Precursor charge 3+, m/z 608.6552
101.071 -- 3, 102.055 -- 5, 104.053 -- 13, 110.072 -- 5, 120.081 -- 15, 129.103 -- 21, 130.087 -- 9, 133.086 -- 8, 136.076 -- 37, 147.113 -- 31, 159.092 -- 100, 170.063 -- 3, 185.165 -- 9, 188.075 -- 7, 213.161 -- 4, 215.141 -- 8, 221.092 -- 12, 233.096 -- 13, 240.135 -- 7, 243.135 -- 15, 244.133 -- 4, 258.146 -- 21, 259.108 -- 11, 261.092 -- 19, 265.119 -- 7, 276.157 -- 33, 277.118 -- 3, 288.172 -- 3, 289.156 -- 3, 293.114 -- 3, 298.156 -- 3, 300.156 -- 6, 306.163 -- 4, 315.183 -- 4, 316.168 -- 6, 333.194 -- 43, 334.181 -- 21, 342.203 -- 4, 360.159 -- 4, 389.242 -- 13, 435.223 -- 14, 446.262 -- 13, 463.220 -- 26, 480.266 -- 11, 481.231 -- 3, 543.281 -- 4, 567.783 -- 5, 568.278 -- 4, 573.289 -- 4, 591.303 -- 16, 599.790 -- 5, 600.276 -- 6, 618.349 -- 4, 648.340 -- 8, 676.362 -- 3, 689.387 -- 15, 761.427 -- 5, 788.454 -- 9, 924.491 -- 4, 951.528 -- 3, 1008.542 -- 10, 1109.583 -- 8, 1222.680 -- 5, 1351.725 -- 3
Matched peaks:
y1: 147.113
y5: 618.349
y6: 689.387
y7: 788.454
y8: 951.528
y9: 1008.542
y10: 1109.583
y11: 1222.680
y12: 1351.725
y12^2: 676.362
b2: 261.092
b3: 360.159
y1-H2O: 129.103
y1-NH3: 130.087
a2: 233.096
internal VAE: 300.156
internal YVA: 334.181
internal EVI: 342.203
internal LTGY: 435.223
internal YVAE: 463.220
E immonium: 102.055
M immonium: 104.053
Y immonium: 136.076
Peptide candidates:
* MEVIELTGYVAEDKVK, 99%
PTMs: none; Intensity explained: 39%; Bonds covered: 11 of 15; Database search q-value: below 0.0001; From protein: Lon protease homolog, mitochondrial (PIM1, P36775); Neutral mass: 1822.944 Da; Residues the ladder does not order: M1-E2, E12-V15

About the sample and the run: The sample derives from Saccharomyces cerevisiae. Sample conditions: material: mitochondria; genotype: fmp40 deletion; method: Orbitrap Exploris 480, DDA positive mode. Digested with trypsin. Which fragmentation method? HCD.